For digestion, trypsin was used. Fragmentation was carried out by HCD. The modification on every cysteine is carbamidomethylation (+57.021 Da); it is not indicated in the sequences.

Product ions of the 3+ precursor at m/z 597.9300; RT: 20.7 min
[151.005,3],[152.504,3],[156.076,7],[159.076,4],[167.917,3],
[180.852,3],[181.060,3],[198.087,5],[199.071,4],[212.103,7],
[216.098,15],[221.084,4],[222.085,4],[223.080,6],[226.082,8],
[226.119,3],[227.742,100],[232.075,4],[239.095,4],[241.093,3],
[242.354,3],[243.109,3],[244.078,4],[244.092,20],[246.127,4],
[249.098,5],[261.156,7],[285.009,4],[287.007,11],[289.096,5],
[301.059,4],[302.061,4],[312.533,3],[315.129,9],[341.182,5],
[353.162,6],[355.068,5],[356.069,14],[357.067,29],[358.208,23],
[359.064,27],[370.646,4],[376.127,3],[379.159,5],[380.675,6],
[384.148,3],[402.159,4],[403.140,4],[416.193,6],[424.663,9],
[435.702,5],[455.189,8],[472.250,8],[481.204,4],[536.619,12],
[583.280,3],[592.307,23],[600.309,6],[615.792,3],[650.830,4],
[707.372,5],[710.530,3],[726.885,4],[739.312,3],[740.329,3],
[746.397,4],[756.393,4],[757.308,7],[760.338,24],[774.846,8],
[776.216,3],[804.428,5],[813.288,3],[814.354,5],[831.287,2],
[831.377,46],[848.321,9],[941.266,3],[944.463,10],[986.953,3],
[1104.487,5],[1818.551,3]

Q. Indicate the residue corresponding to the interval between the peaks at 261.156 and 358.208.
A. The residue mass of proline (P) is 97.053, which matches the gap of 97.052.

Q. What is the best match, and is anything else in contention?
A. NEASASQCIACQNPNK (very strong, 99%)

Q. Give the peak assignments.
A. 216.10 = a2; 226.08 = b2-H2O; 244.09 = b2; 261.16 = y2; 315.13 = b3; 341.18 = y3-NH3; 358.21 = y3; 376.13 = internal SQC; 380.68 = y6 2+; 384.15 = b4-H2O; 402.16 = b4; 403.14 = internal CQN; 416.19 = y7 2+; 455.19 = b5-H2O; 472.25 = y4; 583.28 = y5-NH3; 600.31 = y5; 760.34 = y6; 774.85 = y14 2+; 814.35 = y7-NH3; 831.29 = b8-NH3; 831.38 = y7; 848.32 = b8; 944.46 = y8; 1104.49 = y9

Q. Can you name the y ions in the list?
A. y2, y3, y4, y5, y6, y7, y8, y9 and y14.

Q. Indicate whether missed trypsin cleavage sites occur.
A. No site was missed.

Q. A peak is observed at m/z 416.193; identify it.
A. That's y7 2+ at m/z 416.193, in other words the last 7 residues (ACQNPNK), charge 2+.